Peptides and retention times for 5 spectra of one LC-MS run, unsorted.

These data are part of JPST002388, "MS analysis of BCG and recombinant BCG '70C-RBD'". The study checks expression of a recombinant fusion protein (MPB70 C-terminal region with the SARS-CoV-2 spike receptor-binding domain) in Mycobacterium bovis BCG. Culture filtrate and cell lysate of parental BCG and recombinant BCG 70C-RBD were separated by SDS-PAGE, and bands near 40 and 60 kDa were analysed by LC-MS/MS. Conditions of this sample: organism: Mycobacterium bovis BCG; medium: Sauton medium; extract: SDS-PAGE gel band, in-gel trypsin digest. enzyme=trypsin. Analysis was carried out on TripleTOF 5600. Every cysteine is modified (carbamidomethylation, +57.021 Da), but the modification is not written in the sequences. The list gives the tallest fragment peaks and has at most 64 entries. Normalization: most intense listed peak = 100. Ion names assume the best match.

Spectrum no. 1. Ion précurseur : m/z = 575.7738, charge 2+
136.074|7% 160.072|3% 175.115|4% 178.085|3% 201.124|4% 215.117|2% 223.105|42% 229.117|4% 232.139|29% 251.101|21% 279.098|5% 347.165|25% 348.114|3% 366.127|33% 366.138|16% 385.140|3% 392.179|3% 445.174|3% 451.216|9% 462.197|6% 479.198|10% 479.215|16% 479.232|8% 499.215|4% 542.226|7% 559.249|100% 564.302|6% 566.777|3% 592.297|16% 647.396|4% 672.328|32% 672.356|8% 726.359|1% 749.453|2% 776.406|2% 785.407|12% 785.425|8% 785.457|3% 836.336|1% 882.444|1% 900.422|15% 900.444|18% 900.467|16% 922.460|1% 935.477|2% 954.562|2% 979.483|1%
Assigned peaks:
ion	m/z
y(2)+	232.139
y(3)+	347.165
y(4)+	462.197
y(5)+	559.249
y(6)+	672.328
y(7)+	785.407
y(8)+	900.444
b(2)+	251.101
b(3)+	366.127
b(4)+	479.215
b(5)+	592.297
y(2)-NH3+	215.117
y(4)-NH3+	445.174
y(5)-NH3+	542.226
b(3)-H2O+	348.114
a(2)+	223.105
a(4)+	451.216
a(5)+	564.302
int DI-CO	201.124
int DI	229.117
int YD	279.098
int YDI	392.179
immonium Y	136.074
Candidate peptides:
1. SYDILPDDGR, probability 99%
Elution time: 18.4 minutes

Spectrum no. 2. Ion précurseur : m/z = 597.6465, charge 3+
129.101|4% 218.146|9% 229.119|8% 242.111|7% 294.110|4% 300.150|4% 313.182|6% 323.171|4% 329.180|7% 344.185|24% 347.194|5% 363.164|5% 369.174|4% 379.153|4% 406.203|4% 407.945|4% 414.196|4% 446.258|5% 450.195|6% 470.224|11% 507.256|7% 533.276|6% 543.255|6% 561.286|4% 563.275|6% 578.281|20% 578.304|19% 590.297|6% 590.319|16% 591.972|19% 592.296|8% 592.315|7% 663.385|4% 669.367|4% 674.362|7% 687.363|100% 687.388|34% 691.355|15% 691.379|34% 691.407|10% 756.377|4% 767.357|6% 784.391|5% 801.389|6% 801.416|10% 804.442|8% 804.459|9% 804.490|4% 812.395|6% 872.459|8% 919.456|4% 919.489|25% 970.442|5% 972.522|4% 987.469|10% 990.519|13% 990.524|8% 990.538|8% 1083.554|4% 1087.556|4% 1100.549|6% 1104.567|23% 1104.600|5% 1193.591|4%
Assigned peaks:
ion	m/z
y(2)+	218.146
y(3)+	347.194
y(4)+	446.258
y(6)+	590.319
y(7)+	687.363
y(7)++	344.185
y(8)+	801.416
y(9)+	872.459
y(10)+	987.469
y(11)+	1100.549
b(4)+	507.256
b(5)+	578.304
b(6)+	691.379
b(7)+	804.459
b(8)+	919.489
b(9)+	990.524
b(10)+	1104.567
y(1)-H2O+	129.101
y(3)-H2O+	329.180
y(7)-H2O+	669.367
y(8)-NH3+	784.391
y(10)-NH3+	970.442
b(6)-NH3+	674.362
b(9)-H2O+	972.522
b(10)-NH3+	1087.556
b(11)-H2O++	592.315
a(6)+	663.385
parent-NH3+++	591.972
int LD	229.119
int YQA	363.164
int LDAN	414.196
int SYQA	450.195
int PGSVE	470.224
Candidate peptides:
1. KSYQAILDANPGSVEAK, probability 99%
Elution time: 17.2 minutes

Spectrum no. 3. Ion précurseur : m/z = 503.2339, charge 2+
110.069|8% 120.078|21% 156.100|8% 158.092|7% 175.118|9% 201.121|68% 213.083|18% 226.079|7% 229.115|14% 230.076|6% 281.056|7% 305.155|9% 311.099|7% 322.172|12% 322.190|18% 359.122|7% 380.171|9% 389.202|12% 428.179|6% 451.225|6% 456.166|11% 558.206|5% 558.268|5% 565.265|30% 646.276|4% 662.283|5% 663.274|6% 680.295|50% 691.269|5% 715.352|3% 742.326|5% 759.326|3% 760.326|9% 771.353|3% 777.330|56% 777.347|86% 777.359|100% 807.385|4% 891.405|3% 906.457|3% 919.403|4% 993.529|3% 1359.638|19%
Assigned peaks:
ion	m/z
y(1)+	175.118
y(2)+	322.190
y(3)+	451.225
y(4)+	565.265
y(5)+	680.295
y(6)+	777.347
b(2)+	229.115
y(1)-NH3+	158.092
y(2)-NH3+	305.155
y(5)-H2O+	662.283
y(5)-NH3+	663.274
y(6)-H2O+	759.326
y(6)-NH3+	760.326
y(6)-H2O++	380.171
a(2)+	201.121
int DN	230.076
int PDNE	456.166
immonium F	120.078
Candidate peptides:
1. DIPDNEFR, probability 99%
Elution time: 16.9 minutes

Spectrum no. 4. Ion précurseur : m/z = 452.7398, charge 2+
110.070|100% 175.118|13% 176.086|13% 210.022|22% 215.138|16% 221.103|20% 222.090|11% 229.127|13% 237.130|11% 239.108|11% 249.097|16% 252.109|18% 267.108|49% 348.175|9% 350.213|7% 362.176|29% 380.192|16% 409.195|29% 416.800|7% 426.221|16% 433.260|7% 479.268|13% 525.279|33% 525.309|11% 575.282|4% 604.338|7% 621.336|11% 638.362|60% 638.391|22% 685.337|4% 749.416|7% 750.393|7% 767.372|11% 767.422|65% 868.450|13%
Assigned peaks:
ion	m/z
y(1)+	175.118
y(3)+	426.221
y(4)+	525.279
y(5)+	638.362
y(6)+	767.422
b(2)+	267.108
b(3)+	380.192
b(4)+	479.268
y(3)-NH3+	409.195
y(5)-NH3+	621.336
y(6)-H2O+	749.416
y(6)-NH3+	750.393
b(2)-H2O+	249.097
b(3)-H2O+	362.176
int HN	252.109
immonium H	110.070
Candidate peptides:
1. HEIVHNR, probability 99%
Elution time: 7.4 minutes

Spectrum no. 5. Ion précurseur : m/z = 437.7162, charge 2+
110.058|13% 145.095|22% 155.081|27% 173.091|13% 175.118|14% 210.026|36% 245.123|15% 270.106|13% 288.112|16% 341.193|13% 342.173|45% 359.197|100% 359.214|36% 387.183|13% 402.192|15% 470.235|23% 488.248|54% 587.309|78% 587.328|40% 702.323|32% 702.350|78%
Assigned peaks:
ion	m/z
y(1)+	175.118
y(3)+	359.197
y(4)+	488.248
y(5)+	587.309
y(6)+	702.350
y(7)++	402.192
b(2)+	173.091
b(3)+	288.112
b(4)+	387.183
y(2)-NH3+	245.123
y(3)-H2O+	341.193
y(3)-NH3+	342.173
y(4)-H2O+	470.235
b(2)-H2O+	155.081
b(3)-H2O+	270.106
a(2)+	145.095
Candidate peptides:
1. ATDVEPSR, probability 99%
Elution time: 10.3 minutes